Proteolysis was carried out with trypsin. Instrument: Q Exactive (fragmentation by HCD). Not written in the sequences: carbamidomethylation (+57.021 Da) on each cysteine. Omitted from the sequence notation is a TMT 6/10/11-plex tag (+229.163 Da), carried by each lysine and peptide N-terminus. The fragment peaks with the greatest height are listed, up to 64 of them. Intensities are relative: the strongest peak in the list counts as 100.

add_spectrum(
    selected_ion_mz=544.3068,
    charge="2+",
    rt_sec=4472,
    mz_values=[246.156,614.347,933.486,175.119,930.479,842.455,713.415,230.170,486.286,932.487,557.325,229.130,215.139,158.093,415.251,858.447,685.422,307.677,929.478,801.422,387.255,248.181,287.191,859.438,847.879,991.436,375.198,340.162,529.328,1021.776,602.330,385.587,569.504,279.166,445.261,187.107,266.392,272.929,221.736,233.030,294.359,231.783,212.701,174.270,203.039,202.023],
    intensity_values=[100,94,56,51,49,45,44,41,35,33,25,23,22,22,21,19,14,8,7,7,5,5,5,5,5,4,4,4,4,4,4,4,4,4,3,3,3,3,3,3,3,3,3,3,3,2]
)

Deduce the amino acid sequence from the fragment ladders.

Neutral precursor mass: 1086.599 Da, from m/z 544.3068 at charge 2+.

The y series goes from the C-terminus, and its starting value is water plus a proton (19.018):
y1 175.119: +156.101 = R
y2 246.156: +71.037 = A
y3 375.198: +129.042 = E
y(n) 602.330: +227.132 = a gap (could be A + R, or L/I + N, or Q + V, in either order)
y(n) 801.422: +199.092 = a gap (could be A + Q, in either order)
The whole peptide (MH+) lies 286.18 above the last y ion, matching G with the terminal +229.16

b series, reading in from the N-terminus, initial value a proton (1.007):
b1 287.191: +286.184 = G with the terminal +229.16
b(n) 415.251: +128.060 = a gap (could be Q, or A + G, in either order)
b(n) 486.286: +71.035 = A
b(n) 557.325: +71.039 = A
b(n) 614.347: +57.022 = G
b(n) 713.415: +99.068 = V
b(n) 842.455: +129.040 = E
MH+ less water exceeds the last b ion by 227.14, corresponding to a gap (could be A + R, or L/I + N, or Q + V, in either order)

Putting the steps together: G[gap 128.060]AAGVEAR. This is not a full sequence.

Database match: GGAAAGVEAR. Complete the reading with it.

128.060 Da is GA, whose residues add up to 128.059.
Calculated mass 1086.598 Da; observed 1086.599 Da.

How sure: 0.99
Ions assigned: 158.093: y1-NH3, 175.119: y1, 229.130: y2-NH3, 230.170: intact tag, 246.156: y2, 287.191: b1, 375.198: y3, 387.255: a3, 415.251: b3, 486.286: b4, 529.328: a5, 557.325: b5, 602.330: y6, 614.347: b6, 685.422: a7, 713.415: b7, 801.422: y9, 842.455: b8